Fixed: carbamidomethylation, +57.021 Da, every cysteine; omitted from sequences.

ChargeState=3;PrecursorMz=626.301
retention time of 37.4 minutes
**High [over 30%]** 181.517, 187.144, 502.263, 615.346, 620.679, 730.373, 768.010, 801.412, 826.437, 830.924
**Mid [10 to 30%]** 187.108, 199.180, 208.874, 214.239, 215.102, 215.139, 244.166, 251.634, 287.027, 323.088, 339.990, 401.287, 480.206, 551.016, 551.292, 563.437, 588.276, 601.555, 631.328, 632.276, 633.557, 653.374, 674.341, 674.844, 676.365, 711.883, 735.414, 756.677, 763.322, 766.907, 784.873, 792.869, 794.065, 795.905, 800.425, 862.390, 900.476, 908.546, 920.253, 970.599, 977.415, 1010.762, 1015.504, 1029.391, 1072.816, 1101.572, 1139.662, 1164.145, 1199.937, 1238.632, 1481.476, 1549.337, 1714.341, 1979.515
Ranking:
1) STGSGTGSGAVDVADLPTER (0.90)
Mods: none
Intensity explained: 21%
Bond coverage: 7 of 19
Protein match: Protein kinase domain-containing protein (CHLRE_14g626466v5, A0A2K3CYC2)
Protein positions: 730-749
Organism: Chlamydomonas reinhardtii
Precursor neutral mass: 1875.881 Da
Stretches of unproven order: S1-A10, P17-R20
Interpreted peaks:
- 730.373: y6
- 502.263: y4
- 801.412: y7
- 615.346: y5
- 977.415: b12
- 251.634: y4^2
- 862.390: b11
- 763.322: b10
- 1015.504: y9
- 900.476: y8

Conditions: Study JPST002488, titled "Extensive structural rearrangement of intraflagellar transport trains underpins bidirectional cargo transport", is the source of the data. In terms of species, the sample is from Chlamydomonas reinhardtii. Sample details: strain: CC-4422 (dhc1b-3, mt+); genotype: dhc1b-3 temperature-sensitive dynein-2 heavy chain mutant; material: cilia; treatment: 34 °C for 10 hours, in situ DSSO cross-linking; medium: Tris-acetate-phosphate (TAP); extract: DSSO cross-linked peptides, size exclusion chromatography fraction; fraction: SEC C4. Protease used: trypsin. The mass spectrometer used for acquisition was Orbitrap Eclipse.